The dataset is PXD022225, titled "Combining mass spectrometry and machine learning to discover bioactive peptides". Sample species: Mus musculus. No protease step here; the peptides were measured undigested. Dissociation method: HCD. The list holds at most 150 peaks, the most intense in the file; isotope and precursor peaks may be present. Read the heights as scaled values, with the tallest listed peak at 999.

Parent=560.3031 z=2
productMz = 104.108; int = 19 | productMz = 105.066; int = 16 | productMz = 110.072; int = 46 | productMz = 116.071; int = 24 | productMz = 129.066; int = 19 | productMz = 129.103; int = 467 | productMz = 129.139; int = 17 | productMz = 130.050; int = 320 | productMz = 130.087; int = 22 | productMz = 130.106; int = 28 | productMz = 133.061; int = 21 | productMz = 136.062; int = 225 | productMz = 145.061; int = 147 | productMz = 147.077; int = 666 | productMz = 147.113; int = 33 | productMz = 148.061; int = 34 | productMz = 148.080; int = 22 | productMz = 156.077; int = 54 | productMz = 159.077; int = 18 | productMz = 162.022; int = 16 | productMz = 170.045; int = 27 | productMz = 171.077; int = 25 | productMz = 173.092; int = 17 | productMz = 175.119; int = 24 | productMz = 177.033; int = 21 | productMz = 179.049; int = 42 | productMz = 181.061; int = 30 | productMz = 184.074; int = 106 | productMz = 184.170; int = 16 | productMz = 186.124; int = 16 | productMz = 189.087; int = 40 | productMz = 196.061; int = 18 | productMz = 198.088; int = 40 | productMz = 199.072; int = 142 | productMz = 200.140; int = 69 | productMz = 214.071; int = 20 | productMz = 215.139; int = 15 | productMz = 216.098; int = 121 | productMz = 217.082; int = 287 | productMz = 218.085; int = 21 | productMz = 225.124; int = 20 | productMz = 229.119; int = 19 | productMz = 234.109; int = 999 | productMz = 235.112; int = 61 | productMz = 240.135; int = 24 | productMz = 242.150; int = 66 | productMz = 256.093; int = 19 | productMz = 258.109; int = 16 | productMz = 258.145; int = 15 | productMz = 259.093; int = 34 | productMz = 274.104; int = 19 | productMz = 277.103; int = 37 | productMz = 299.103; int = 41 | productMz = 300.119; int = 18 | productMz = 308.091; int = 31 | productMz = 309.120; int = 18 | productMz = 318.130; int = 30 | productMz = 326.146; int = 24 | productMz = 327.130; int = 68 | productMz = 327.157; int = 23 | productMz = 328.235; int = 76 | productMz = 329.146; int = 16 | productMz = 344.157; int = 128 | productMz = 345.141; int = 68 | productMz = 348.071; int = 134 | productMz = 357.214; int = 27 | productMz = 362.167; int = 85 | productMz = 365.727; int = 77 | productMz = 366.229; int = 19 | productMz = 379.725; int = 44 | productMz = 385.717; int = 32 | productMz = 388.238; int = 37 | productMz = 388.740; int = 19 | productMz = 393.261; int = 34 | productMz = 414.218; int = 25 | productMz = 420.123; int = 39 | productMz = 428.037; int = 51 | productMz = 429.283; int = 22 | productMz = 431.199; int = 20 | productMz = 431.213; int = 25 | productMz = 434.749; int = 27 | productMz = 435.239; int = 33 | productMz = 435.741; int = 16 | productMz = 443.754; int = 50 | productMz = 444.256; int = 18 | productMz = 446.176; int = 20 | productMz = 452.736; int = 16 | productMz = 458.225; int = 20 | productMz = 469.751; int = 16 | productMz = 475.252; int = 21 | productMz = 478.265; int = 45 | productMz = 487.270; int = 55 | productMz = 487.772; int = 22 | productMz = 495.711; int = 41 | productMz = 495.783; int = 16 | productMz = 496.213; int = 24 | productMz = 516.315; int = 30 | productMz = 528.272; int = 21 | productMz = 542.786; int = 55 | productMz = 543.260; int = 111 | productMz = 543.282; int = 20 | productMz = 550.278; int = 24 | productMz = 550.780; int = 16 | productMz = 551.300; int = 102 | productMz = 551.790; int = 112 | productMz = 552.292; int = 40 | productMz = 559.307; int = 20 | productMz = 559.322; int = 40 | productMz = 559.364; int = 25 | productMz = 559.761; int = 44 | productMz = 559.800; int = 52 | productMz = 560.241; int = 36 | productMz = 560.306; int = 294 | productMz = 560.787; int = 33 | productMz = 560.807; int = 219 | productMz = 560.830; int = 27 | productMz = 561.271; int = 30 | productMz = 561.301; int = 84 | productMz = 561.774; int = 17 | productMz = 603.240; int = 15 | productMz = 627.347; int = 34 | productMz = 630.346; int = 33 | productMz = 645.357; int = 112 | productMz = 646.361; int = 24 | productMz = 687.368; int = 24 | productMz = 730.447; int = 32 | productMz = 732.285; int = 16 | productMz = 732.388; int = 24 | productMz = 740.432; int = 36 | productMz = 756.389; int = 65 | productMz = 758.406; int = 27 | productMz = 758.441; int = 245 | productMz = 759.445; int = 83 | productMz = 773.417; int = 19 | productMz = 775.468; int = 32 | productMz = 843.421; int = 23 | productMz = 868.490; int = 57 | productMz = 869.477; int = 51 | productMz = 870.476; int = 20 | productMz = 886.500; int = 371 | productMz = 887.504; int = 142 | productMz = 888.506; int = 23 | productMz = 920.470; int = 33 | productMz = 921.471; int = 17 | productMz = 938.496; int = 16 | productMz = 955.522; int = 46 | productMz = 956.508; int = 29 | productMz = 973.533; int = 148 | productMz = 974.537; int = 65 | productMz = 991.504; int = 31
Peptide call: KAKTSEIQSQ - 99%
PTMs: none
Molecular formula: C46H82N14O18
Error: -1.3 ppm
Intensity explained: 61%
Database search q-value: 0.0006
Protein: Apolipoprotein A-II (Apoa2, P09813)
Residues: 51-60
Taxon: Mus musculus
Measured neutral mass: 1118.592 Da
Order not fixed by the main ion series: none
Fragment matches: y1 (147.077), y2 (234.109), y3 (362.167), y4 (475.252), y8 (920.470), y9 (991.504), b2 (200.140), b3 (328.235), b4 (429.283), b5 (516.315), b6 (645.357), b7 (758.441), b7++ (379.725), b8 (886.500), b8++ (443.754), b9 (973.533), b9++ (487.270), y1-H2O (129.066), y1-NH3 (130.050), y2-H2O (216.098), y2-NH3 (217.082), y3-H2O (344.157), y3-NH3 (345.141), y4-NH3 (458.225), b6-H2O (627.347), b7-H2O (740.432), b8-H2O (868.490), b8-NH3 (869.477), b8-H2O++ (434.749), b8-NH3++ (435.239), b9-H2O (955.522), b9-NH3 (956.508), b9-H2O++ (478.265), a7 (730.447), parent-H2O++ (551.300), parent-NH3++ (551.790), parent++ (560.306), int. TS-H2O (171.077), int. TS (189.087), int. IQ (242.150), int. TSE-H2O (300.119), int. TSE (318.130), int. TSEI (431.213), y1 13C (148.080), y2-NH3 13C (218.085), y2 13C (235.112), b8-NH3++ 13C (435.741), b8++ 13C (444.256), b9++ 13C (487.772), parent-NH3++ 13C (552.292), parent++ 13C (560.807), b6 13C (646.361), b7 13C (759.445), b8-NH3 13C (870.476), b8 13C (887.504), b8 13C2 (888.506), y8 13C (921.471), b9 13C (974.537)